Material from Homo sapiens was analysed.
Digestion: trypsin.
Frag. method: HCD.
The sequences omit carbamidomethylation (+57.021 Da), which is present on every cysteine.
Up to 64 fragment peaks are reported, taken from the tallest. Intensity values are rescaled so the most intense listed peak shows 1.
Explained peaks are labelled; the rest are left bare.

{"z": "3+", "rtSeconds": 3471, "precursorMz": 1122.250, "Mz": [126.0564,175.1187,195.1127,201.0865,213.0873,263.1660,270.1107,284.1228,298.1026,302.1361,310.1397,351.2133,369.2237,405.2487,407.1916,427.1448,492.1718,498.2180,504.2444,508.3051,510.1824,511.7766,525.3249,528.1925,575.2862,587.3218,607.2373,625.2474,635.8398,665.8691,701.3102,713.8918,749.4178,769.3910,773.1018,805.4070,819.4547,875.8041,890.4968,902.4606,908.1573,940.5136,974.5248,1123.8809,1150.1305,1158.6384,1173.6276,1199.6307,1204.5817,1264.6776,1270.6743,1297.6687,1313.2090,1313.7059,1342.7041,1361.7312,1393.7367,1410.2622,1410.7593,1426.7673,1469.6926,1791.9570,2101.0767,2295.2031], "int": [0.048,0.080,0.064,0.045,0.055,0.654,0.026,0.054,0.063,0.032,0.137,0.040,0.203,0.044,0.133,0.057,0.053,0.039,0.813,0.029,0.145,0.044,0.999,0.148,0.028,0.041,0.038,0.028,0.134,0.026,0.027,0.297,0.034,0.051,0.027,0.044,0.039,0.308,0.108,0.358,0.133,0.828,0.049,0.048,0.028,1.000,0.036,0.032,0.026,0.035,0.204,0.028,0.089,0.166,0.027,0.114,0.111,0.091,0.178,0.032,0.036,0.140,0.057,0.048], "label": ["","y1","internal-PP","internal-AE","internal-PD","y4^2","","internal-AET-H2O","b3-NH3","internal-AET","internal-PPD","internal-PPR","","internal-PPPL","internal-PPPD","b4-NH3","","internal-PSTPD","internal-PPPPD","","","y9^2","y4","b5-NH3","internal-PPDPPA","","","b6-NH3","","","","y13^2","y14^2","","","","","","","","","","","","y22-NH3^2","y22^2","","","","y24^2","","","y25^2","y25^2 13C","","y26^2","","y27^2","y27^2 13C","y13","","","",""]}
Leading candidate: QDAETPPPPDPPAPETLLAPPPLPSTPDPPRR as its M+1 isotope (90%)
Mods: none | Chemical formula: C151H235N39O48 | Monoisotopic mass: 3362.7147 Da | Cleavages seen: 10 of 31